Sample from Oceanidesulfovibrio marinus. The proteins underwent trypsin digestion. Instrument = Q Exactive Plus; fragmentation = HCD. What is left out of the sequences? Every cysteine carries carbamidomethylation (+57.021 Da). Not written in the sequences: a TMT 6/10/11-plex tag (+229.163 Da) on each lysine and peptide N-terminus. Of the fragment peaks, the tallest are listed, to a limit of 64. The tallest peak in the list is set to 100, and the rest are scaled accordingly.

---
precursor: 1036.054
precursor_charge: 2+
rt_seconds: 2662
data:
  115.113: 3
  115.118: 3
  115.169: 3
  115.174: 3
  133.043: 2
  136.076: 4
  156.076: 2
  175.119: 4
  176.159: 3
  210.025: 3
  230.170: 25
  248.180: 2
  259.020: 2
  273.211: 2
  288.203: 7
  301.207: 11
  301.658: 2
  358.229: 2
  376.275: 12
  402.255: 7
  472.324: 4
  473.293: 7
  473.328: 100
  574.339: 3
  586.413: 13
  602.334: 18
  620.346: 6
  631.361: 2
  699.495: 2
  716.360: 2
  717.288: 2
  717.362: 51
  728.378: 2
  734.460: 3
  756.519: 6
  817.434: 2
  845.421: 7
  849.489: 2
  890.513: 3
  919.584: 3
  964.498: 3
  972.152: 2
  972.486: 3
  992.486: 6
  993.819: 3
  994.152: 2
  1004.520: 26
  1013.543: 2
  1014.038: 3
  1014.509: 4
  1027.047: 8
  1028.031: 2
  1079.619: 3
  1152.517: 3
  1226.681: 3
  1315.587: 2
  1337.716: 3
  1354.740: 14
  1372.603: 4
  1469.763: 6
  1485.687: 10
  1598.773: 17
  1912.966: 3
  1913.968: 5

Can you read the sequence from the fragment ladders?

Precursor: m/z 1036.054; charge: 2+; neutral mass: 2070.093 Da.

y ions in order from the C-terminus, measured from water plus a proton (19.018):
y1 376.275: +357.257 = K(+229.16)
y2 473.328: +97.053 = P
y3 586.413: +113.085 = L/I
y4 699.495: +113.082 = L/I
y5 756.519: +57.024 = G
y6 919.584: +163.065 = Y
y7 1079.619: +160.035 = C(+57.02)
y8 1226.681: +147.062 = F
y9 1354.740: +128.059 = Q
y10 1469.763: +115.023 = a mass that would fit D
MH+ - last y ion: 601.34 = a mass that would fit W + W, after taking off the terminal +229.16

Reading from the N-terminal end, the b series starts at a proton (1.007):
b1 301.207: +300.200 = A with the terminal +229.16
b2 402.255: +101.048 = T
b3 473.293: +71.038 = A
b4 602.334: +129.041 = E
b5 717.362: +115.028 = a mass that would fit D
b6 845.421: +128.059 = Q
b7 992.486: +147.065 = F
b8 1152.517: +160.031 = C(+57.02)
b9 1315.587: +163.070 = Y
b10 1372.603: +57.016 = G
b11 1485.687: +113.084 = L/I
b12 1598.773: +113.086 = L/I
From the end of the b ladder to the whole peptide (MH+, less water): 454.32 = possibly K(+229.16) + P

That gives ATAE[115.028]QFCYGLLPK; these steps do not settle the rest. Any L could be I.

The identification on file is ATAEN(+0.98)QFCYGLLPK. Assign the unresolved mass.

N(+0.98) accounts for the 115.028 gap (calc. 115.027).
Whole peptide: calculated 2070.086 Da, measured 2070.093.

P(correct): 99%
Assigned peaks: Imm-C(cam) 133.043; Imm-Y 136.076; whole tag 230.170; a1 273.211; b1 301.207; y1 376.275; b2 402.255; b3 473.293; y2 473.328; a4 574.339; y3 586.413; b4 602.334; y4 699.495; b5 717.362; y5 756.519; b6 845.421; y6 919.584; a7 964.498; b7 992.486; p-H2O 2+ 1027.047; y7 1079.619; b8 1152.517; y8 1226.681; b9 1315.587; y9-NH3 1337.716; y9 1354.740; b10 1372.603; y10 1469.763; b11 1485.687; b12 1598.773